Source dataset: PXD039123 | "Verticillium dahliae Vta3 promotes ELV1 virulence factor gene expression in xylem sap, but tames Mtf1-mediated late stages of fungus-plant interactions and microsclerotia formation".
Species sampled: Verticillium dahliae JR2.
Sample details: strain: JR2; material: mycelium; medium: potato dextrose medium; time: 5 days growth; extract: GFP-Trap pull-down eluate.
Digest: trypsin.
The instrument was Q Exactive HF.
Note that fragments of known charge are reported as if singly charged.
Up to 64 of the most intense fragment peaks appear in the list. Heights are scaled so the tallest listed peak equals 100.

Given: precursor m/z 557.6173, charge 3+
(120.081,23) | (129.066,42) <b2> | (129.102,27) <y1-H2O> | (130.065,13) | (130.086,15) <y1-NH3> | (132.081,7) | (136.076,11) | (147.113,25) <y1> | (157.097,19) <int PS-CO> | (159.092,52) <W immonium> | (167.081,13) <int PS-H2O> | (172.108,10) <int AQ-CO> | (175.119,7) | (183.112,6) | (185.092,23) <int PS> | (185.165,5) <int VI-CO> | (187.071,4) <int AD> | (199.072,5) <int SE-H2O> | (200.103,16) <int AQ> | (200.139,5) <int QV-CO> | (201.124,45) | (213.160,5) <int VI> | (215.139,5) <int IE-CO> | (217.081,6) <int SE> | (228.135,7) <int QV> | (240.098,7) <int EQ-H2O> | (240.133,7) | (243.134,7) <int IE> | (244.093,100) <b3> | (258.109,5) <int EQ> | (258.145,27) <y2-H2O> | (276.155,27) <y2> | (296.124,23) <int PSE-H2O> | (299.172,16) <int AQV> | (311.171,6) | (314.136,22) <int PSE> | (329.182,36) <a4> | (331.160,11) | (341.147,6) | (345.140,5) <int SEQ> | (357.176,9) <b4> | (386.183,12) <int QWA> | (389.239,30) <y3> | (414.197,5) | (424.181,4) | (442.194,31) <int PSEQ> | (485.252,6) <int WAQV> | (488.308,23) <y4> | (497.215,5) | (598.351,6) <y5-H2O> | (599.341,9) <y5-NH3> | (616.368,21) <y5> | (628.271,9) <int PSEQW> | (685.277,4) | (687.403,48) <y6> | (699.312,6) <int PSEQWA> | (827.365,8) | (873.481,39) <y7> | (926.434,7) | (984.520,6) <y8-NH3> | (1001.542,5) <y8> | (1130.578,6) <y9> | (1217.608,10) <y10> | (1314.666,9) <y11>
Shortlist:
1. GADIPSEQWAQVIEK | firm, 99%
Elemental formula: C74H115N19O25; Precursor error: -0.6 ppm; Backbone bonds with an ion: 13 of 14